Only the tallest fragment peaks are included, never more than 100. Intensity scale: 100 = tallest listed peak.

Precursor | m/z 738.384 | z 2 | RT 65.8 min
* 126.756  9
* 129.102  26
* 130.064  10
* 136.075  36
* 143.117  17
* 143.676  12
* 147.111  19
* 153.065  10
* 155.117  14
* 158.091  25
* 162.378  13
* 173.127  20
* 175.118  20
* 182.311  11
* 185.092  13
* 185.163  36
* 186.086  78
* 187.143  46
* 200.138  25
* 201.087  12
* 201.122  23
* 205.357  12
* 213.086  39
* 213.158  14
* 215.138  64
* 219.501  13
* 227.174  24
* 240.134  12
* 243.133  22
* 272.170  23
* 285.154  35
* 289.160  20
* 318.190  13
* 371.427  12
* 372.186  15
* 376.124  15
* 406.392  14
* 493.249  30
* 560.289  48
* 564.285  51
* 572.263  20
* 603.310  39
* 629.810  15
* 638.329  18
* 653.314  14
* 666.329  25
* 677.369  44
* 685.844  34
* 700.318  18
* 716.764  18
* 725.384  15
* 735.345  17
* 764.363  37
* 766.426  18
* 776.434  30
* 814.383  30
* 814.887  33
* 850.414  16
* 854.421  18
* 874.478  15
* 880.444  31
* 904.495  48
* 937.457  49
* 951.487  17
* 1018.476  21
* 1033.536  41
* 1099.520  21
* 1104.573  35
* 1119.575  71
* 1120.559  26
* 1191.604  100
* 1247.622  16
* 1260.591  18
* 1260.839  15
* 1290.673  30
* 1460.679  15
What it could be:
1. [Carbamidomethyl]-GAVSAEQVIAGFNR, probability 70%
2. something unlisted, probability 30%
Precursor neutral mass: 1474.753 Da
Fragment assignments:
* 158.091 = a2
* 175.118 = y1
* 186.086 = b2
* 285.154 = b3
* 289.160 = y2
* 372.186 = b4
* 493.249 = y4
* 564.285 = y5
* 572.263 = b6
* 677.369 = y6
* 700.318 = b7
* 776.434 = y7
* 904.495 = y8
* 1033.536 = y9
* 1104.573 = y10
* 1191.604 = y11
* 1290.673 = y12

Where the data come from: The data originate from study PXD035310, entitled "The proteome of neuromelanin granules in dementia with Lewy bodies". Organism(s): Homo sapiens. The proteins underwent trypsin digestion. Recorded with HCD fragmentation (instrument: Orbitrap Fusion Lumos).